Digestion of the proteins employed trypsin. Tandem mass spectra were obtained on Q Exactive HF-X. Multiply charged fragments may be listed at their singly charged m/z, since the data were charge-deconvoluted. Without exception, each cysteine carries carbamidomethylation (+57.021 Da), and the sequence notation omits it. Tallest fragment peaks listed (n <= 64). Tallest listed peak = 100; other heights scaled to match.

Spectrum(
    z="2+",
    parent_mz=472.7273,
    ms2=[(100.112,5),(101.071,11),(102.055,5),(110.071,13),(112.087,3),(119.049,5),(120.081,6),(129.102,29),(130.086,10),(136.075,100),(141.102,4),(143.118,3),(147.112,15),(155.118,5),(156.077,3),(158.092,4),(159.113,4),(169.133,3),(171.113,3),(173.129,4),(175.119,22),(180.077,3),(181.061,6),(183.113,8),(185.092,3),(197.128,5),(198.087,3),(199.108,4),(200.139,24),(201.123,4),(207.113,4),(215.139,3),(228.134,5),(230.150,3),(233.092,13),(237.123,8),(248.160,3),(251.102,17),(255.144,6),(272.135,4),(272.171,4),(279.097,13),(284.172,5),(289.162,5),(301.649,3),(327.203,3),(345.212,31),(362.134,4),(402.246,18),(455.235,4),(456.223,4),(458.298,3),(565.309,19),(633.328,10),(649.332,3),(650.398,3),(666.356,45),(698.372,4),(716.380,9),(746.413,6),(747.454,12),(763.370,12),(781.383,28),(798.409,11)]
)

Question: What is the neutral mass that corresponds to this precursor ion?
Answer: First m/z − 1.00728, then × 2: 943.440 Da.

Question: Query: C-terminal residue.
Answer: Arginine (R).

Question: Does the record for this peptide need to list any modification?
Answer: No modification to report.

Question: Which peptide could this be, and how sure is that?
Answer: YDTYLNR
Assignment confidence: 0.99
Competing matches: none

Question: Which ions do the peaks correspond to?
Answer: 112.087 (imm(R-NH3)) | 136.075 (imm(Y)) | 158.092 (y1-NH3) | 175.119 (y1) | 200.139 (int(LN-CO)) | 228.134 (int(LN)) | 251.102 (a2) | 272.135 (y2-NH3) | 279.097 (b2) | 289.162 (y2) | 362.134 (b3-H2O) | 402.246 (y3) | 565.309 (y4) | 649.332 (y5-NH3) | 666.356 (y5) | 763.370 (y6-H2O) | 781.383 (y6)

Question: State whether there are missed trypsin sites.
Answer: No, none.

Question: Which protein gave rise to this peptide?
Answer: Glycosyl hydrolases family 22 (GH22) domain-containing protein (XELAEV_18046015mg, A0A974BSG9), residues 55 to 61.